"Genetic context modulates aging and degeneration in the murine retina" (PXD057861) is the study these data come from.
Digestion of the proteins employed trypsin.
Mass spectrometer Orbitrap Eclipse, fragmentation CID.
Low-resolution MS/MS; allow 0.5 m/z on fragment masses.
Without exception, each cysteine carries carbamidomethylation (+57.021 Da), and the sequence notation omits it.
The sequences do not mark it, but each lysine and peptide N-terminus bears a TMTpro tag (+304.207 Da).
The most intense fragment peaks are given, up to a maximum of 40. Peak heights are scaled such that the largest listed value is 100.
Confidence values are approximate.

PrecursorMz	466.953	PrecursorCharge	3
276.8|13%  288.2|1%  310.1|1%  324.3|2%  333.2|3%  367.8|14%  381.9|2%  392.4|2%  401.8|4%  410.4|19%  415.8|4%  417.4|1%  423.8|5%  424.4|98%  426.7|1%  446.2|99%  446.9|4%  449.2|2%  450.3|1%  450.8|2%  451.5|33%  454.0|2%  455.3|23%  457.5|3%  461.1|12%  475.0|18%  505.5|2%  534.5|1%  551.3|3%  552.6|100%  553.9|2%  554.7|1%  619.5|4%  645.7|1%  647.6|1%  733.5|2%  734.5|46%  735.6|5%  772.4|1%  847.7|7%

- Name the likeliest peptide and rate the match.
  * SLNDITK, 0.99

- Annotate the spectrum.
  451.5,y1+
552.6,y2+
276.8,y2++
505.5,b2+
619.5,b3+
734.5,b4+
367.8,b4++
847.7,b5+
424.4,b5++
475.0,b6++
381.9,y4-H2O++
461.1,p-H2O+++
735.6,b4+ isotope